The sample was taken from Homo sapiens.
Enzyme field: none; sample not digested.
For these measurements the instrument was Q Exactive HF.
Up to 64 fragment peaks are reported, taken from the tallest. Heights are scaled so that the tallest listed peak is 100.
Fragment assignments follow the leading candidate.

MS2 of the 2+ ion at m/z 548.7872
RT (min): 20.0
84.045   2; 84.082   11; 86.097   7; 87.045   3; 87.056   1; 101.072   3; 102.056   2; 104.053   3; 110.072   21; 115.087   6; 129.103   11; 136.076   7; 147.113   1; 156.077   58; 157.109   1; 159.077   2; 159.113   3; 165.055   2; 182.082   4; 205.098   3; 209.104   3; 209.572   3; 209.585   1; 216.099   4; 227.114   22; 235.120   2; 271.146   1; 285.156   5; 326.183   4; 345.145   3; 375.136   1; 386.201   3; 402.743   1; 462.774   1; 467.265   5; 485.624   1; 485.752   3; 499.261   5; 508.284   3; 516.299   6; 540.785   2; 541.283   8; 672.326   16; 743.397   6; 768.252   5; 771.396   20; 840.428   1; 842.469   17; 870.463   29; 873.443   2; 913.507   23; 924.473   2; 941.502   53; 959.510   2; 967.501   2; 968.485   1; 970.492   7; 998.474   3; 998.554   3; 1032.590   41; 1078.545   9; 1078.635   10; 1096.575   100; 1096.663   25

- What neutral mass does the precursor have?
  Neutral mass: 1095.560 Da; formula: (m/z − 1.00728) × 2.

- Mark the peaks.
  immonium Q-NH3 84.05
immonium Q 101.07
immonium M 104.05
immonium H 110.07
y_1+ 156.08
y_2-H2O+ 209.10
y_2+ 227.11
b_4++ 271.15
y_3+ 326.18
b_6++ 386.20
b_4+ 541.28
b_5+ 672.33
a_6+ 743.40
b_6+ 771.40
a_7+ 842.47
b_7+ 870.46
a_8+ 913.51
b_8-NH3+ 924.47
b_8+ 941.50
precursor+ 1096.58

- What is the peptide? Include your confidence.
    RQQQMVVAH [0.99]

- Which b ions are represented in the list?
  b4, b5, b6, b7 and b8.